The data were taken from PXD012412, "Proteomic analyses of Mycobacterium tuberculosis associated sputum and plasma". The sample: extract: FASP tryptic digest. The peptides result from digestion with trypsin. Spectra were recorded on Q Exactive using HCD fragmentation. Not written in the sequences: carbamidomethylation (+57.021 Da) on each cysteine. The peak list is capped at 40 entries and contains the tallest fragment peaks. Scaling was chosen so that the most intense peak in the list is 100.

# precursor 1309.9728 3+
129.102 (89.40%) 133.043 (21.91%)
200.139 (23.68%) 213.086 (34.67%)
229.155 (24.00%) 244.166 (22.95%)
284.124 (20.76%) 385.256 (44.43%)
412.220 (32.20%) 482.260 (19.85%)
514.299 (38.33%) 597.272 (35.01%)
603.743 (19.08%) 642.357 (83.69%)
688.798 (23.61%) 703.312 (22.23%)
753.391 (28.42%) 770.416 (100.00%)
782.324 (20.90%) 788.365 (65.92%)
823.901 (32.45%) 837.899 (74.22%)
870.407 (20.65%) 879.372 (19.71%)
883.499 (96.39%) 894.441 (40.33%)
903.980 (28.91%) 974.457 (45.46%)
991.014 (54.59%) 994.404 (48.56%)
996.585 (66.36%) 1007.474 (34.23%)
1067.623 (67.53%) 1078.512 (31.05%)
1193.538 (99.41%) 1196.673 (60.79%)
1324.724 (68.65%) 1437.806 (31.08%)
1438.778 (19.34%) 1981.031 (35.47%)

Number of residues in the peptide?
36 residues long.

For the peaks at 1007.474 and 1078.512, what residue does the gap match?
With a residue mass of 71.037, alanine (A) matches the gap of 71.038.

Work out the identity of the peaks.
y2: 229.155
y3: 385.256
y4: 514.299
y5: 642.357
y6: 770.416
y7: 883.499
y8: 996.585
y9: 1067.623
y10: 1196.673
y11: 1324.724
y12: 1437.806
y17: 1981.031
y17 2+: 991.014
b2: 200.139
b4: 412.220
b9: 870.407
b10: 1007.474
b11: 1078.512
b12: 1193.538
b12 2+: 597.272
b14 2+: 703.312
b16 2+: 788.365
b17 2+: 837.899
b18 2+: 894.441
b19 2+: 974.457
y6-NH3: 753.391
internal-PD: 213.086
internal-APD: 284.124
internal-PDLGV: 482.260
Imm-C(cam): 133.043

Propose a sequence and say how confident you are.
KAPDAGGCLHADPDLGVLCPTGCQLQEALLQQERPI (0.99)

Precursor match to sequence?
The computed m/z is 1309.9765; the error is therefore -2.8 ppm.

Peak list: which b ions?
b2, b4, b9, b10, b11, b12, b14, b16, b17, b18 and b19.